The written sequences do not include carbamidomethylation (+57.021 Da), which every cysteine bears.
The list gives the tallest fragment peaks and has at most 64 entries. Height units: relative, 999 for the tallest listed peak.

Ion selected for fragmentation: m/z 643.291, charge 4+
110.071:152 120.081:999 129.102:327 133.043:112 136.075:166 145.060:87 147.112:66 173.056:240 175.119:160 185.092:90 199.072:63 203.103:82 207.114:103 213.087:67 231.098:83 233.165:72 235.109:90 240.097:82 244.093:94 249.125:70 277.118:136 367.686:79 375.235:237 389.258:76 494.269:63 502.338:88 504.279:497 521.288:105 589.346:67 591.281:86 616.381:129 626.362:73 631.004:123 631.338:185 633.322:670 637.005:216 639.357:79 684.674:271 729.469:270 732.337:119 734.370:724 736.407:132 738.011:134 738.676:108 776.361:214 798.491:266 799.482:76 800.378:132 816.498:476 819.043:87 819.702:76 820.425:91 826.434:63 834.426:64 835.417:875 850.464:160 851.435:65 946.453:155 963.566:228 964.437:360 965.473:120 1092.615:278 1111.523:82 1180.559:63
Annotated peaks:
175.119 y1 +R
589.346 y5
736.407 y6 +F
850.464 y7 +N
494.269 y8++ +H
684.674 y17+++
738.011 y18+++ +C
776.361 y19+++ +D
819.043 y21+++ +GA
173.056 b2 +N(+0.98)G
244.093 b3 +A
820.425 y14-H2O++
145.060 a2
110.071 imm(H)
120.081 imm(F)
133.043 imm(C(cam))
Best match: N(+0.98)GADCPCHQLDNLSHNFLIMGR
ID confidence: 90%
Calculated mass: 2569.1260 Da | Intensity explained: 26% | Bond coverage: 10 of 21 | Protein: Secreted frizzled-related protein 1 (Sfrp1, Q8C4U3) | Residues: 252-273 | Organism: Mus musculus | Precursor neutral mass: 2569.135 Da | Order not fixed by the main ion series: P6-S14, L18-G21

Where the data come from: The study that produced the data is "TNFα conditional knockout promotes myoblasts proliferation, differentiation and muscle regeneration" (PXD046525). The specimen is from Mus musculus. Sample details: material: primary myoblasts; genotype: floxed control (Tnf flox); time: 2 days differentiation; extract: nuclear protein fraction. The enzyme used for digestion was trypsin. Mass spectrometer Orbitrap Exploris 480, fragmentation HCD.